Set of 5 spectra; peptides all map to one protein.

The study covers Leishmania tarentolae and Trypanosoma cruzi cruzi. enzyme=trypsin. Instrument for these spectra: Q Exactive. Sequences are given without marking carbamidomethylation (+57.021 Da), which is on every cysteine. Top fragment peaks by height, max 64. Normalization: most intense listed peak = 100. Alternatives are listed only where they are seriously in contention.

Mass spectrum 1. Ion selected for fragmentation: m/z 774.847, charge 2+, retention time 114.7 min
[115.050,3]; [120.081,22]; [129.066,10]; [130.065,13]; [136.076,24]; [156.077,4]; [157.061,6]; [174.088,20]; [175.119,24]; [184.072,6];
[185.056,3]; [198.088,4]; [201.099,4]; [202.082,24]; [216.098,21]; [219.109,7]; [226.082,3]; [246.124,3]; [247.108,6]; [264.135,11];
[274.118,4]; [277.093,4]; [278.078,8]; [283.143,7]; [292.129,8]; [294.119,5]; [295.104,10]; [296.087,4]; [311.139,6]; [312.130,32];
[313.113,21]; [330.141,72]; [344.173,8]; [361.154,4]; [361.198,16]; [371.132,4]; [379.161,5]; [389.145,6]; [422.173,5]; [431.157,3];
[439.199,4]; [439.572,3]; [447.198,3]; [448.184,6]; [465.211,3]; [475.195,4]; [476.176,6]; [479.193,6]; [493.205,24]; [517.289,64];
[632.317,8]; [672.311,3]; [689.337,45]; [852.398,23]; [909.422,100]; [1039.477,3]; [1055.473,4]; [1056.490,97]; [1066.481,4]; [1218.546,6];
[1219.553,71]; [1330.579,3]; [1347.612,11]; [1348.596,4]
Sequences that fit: {"NSQYFGYGDGVWR": 0.99}
Labelled peaks:
  120.081 immonium F
  136.076 immonium Y
  174.088 a2
  175.119 y1
  184.072 b2-18
  185.056 b2-17
  198.088 internal SQ-18
  202.082 b2
  216.098 internal SQ
  264.135 internal QY-28
  283.143 internal YF-28
  292.129 internal QY
  311.139 internal YF
  312.130 b3-18
  313.113 b3-17
  330.141 b3
  344.173 y2-17
  361.198 y2
  379.161 internal SQY
  439.199 internal QYF
  465.211 a4
  475.195 b4-18
  476.176 b4-17
  493.205 b4
  517.289 y4
  632.317 y5
  672.311 y6-17
  689.337 y6
  852.398 y7
  909.422 y8
  1056.490 y9
  1219.553 y10
  1330.579 y11-17
  1347.612 y11

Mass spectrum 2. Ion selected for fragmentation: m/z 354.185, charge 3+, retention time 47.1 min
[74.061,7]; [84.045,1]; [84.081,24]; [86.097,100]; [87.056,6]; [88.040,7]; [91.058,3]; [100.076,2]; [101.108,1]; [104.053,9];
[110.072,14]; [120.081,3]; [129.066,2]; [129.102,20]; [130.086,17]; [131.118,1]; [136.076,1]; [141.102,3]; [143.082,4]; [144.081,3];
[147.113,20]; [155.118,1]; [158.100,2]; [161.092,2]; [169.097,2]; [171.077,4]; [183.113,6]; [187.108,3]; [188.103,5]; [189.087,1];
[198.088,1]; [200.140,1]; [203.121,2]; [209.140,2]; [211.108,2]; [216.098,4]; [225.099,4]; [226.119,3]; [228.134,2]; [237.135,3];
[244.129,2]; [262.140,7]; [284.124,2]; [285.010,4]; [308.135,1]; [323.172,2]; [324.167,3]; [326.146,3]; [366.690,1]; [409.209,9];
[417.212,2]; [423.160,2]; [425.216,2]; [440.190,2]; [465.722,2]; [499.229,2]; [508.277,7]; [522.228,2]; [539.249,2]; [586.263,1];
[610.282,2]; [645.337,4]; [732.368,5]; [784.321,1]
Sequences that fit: {"LNTSHVFDK": 0.99}
Labelled peaks:
  74.061 y1(2+)
  84.081 immonium K-17
  86.097 immonium L/I
  87.056 immonium N
  88.040 immonium D
  101.108 immonium K
  110.072 immonium H
  120.081 immonium F
  129.102 y1-18
  130.086 y1-17
  147.113 y1
  161.092 internal TS-28
  171.077 internal TS-18
  188.103 internal NT-28
  189.087 internal TS
  198.088 internal NT-18
  200.140 a2
  209.140 internal HV-28
  211.108 b2-17
  216.098 internal NT
  225.099 internal SH
  228.134 b2
  237.135 internal HV
  244.129 y2-18
  262.140 y2
  308.135 internal TSH-18
  323.172 y5(2+)
  324.167 internal SHV
  326.146 internal TSH
  366.690 y6(2+)
  409.209 y3
  417.212 y7(2+)
  425.216 internal TSHV
  440.190 internal NTSH
  465.722 y8-17(2+)
  499.229 internal HVFD
  508.277 y4
  645.337 y5
  732.368 y6

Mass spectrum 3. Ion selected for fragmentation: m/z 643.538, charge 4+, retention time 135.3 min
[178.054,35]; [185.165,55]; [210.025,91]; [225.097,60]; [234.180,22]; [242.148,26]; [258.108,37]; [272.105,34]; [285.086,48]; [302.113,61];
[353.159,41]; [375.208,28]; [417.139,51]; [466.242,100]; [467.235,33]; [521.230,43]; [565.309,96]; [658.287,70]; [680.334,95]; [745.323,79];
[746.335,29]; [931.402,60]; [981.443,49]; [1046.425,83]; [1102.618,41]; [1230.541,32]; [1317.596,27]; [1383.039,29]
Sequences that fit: {"SHQLVDWDAAMSAIDWSHCWR": 0.99}
Labelled peaks:
  225.097 b2
  242.148 internal QL
  258.108 internal DAA
  302.113 internal DW
  353.159 b3
  417.139 internal DWD
  466.242 b4
  521.230 y3
  565.309 b5
  658.287 y4
  680.334 b6
  745.323 y5
  931.402 y6
  981.443 b8
  1046.425 y7
  1230.541 y9
  1317.596 y10

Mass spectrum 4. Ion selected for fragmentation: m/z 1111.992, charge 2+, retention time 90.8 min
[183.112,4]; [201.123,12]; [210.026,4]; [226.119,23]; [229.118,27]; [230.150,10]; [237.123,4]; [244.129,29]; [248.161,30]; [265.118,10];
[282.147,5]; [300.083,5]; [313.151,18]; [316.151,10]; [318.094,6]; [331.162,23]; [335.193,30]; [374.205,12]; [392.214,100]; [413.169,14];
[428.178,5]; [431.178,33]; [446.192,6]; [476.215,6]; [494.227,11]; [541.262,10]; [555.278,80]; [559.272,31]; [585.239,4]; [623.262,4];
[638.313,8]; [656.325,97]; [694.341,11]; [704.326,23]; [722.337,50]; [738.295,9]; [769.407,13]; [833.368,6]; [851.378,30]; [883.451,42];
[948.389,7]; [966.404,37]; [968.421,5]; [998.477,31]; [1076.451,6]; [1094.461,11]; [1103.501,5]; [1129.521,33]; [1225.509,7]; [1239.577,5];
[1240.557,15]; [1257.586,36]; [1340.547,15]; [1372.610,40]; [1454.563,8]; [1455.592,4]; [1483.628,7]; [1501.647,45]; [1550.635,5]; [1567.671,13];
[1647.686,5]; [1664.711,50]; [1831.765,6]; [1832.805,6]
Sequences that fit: {"LDSDKYEDQMDNITYGSTK": 0.99}
Labelled peaks:
  201.123 a2
  229.118 b2
  230.150 y2-18
  237.123 internal TY-28
  244.129 internal DK
  248.161 y2
  265.118 internal TY
  300.083 internal DSD-18
  313.151 internal SDK-18
  316.151 b3
  318.094 internal DSD
  331.162 internal SDK
  335.193 y3
  374.205 y4-18
  392.214 y4
  413.169 b4-18
  431.178 b4
  446.192 internal DSDK
  494.227 internal SDKY
  541.262 b5-18
  555.278 y5
  559.272 b5
  638.313 y6-18
  656.325 y6
  694.341 a6
  704.326 b6-18
  722.337 b6
  769.407 y7
  833.368 b7-18
  851.378 b7
  883.451 y8
  948.389 b8-18
  966.404 b8
  998.477 y9
  1076.451 b9-18
  1094.461 b9
  1129.521 y10
  1225.509 b10
  1239.577 y11-18
  1240.557 y11-17
  1257.586 y11
  1372.610 y12
  1454.563 b12
  1483.628 y13-18
  1501.647 y13
  1550.635 b13-17
  1567.671 b13
  1647.686 y14-17
  1664.711 y14
  1831.765 b15

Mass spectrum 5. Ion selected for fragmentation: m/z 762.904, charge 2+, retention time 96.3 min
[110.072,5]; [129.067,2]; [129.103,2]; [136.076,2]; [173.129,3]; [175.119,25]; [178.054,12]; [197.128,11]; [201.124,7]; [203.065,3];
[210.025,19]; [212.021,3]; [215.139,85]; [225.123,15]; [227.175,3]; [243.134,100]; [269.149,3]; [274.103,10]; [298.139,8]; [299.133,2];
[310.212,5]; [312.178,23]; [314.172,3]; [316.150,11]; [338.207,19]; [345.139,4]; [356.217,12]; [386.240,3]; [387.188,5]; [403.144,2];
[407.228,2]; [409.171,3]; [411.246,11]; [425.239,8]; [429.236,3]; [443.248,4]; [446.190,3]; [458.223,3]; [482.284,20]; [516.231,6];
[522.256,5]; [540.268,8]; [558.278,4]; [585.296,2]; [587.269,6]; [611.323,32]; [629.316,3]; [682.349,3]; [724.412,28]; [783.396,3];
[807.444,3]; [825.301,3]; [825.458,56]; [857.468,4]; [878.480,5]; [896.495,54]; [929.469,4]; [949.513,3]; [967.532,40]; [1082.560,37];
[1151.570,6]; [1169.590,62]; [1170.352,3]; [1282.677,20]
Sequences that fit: {"ELLSDAATLEAVHR": 0.99}
Labelled peaks:
  110.072 immonium H
  173.129 internal LS-28
  175.119 y1
  201.124 internal LS
  203.065 internal SD
  215.139 a2
  225.123 b2-18
  227.175 internal LL
  243.134 b2
  274.103 internal SDA
  298.139 internal LSD-18
  312.178 y2
  314.172 internal LEA
  316.150 internal LSD
  338.207 b3-18
  345.139 internal SDAA
  356.217 b3
  387.188 internal LSDA
  411.246 y3
  425.239 b4-18
  429.236 internal LLSD
  443.248 b4
  482.284 y4
  540.268 b5-18
  558.278 b5
  585.296 y11(2+)
  611.323 y5
  629.316 b6
  724.412 y6
  783.396 b8-18
  807.444 y7-18
  825.458 y7
  878.480 y8-18
  896.495 y8
  967.532 y9
  1082.560 y10
  1169.590 y11
  1282.677 y12

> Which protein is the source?
Uncharacterized protein (LtaPh_2706400, A0A640KK59, Leishmania tarentolae).

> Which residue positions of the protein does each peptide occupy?
LNTSHVFDK (204-212), NSQYFGYGDGVWR (268-280), SHQLVDWDAAMSAIDWSHCWR (477-497), ELLSDAATLEAVHR (502-515), LDSDKYEDQMDNITYGSTK (764-782).

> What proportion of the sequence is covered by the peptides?
Sequence coverage: 76/891 residues, 9%.